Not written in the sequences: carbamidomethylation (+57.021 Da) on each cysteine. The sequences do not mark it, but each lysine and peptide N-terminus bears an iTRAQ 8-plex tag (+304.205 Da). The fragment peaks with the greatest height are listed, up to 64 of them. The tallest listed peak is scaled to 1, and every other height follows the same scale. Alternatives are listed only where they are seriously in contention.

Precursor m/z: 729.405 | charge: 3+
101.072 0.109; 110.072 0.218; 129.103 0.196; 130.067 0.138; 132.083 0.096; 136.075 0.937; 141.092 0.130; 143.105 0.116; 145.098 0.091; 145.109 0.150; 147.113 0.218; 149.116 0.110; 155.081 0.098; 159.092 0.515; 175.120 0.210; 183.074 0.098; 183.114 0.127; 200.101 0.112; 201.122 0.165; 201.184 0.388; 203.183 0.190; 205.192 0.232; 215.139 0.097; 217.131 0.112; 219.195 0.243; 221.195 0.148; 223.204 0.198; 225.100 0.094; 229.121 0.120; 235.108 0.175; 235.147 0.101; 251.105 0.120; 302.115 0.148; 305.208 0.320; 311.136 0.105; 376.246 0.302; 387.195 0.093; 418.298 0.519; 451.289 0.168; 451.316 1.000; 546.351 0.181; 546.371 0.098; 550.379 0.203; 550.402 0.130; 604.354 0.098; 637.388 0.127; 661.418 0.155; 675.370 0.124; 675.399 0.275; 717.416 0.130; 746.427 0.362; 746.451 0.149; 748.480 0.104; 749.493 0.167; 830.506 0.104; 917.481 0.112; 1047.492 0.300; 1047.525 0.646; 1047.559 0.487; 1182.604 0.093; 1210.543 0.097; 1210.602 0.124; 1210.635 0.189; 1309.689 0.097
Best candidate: LQEAWDYVQAQVK
Match probability: 99%
Other contenders: none
Modified residues: only the fixed ones | Formula: C86[13C]14H156N24[15N]2O28 | Monoisotopic mass: 2185.1993 Da | Share of listed intensity explained: 41% | Bonds covered: 10 of 12 | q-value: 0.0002 | Organism: Felis catus
Peak annotations:
101.072 0.109 imm(Q); 110.072 0.218 ?; 129.103 0.196 ?; 130.067 0.138 ?; 132.083 0.096 ?; 136.075 0.937 imm(Y); 141.092 0.130 ?; 143.105 0.116 ?; 145.098 0.091 ?; 145.109 0.150 ?; 147.113 0.218 ?; 149.116 0.110 ?; 155.081 0.098 ?; 159.092 0.515 imm(W); 175.120 0.210 ?; 183.074 0.098 ?; 183.114 0.127 ?; 200.101 0.112 ?; 201.122 0.165 ?; 201.184 0.388 ?; 203.183 0.190 ?; 205.192 0.232 ?; 215.139 0.097 ?; 217.131 0.112 ?; 219.195 0.243 ?; 221.195 0.148 ?; 223.204 0.198 ?; 225.100 0.094 ?; 229.121 0.120 ?; 235.108 0.175 ?; 235.147 0.101 ?; 251.105 0.120 ?; 302.115 0.148 ?; 305.208 0.320 ?; 311.136 0.105 ?; 376.246 0.302 ?; 387.195 0.093 ?; 418.298 0.519 b1; 451.289 0.168 ?; 451.316 1.000 y1; 546.351 0.181 b2; 546.371 0.098 ?; 550.379 0.203 y2; 550.402 0.130 ?; 604.354 0.098 ?; 637.388 0.127 ?; 661.418 0.155 y3-NH3; 675.370 0.124 ?; 675.399 0.275 b3; 717.416 0.130 ?; 746.427 0.362 b4; 746.451 0.149 ?; 748.480 0.104 ?; 749.493 0.167 y4; 830.506 0.104 ?; 917.481 0.112 ?; 1047.492 0.300 ?; 1047.525 0.646 b6; 1047.559 0.487 ?; 1182.604 0.093 a7; 1210.543 0.097 ?; 1210.602 0.124 b7; 1210.635 0.189 ?; 1309.689 0.097 b8

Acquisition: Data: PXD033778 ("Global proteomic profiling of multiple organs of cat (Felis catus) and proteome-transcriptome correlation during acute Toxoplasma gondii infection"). The analysed material came from Felis catus. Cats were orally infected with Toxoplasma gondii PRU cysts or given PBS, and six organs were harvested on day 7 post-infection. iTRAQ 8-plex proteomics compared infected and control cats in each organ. The sample: time: 7 days post-infection. The proteins had been digested by trypsin. Source instrument: TripleTOF 5600.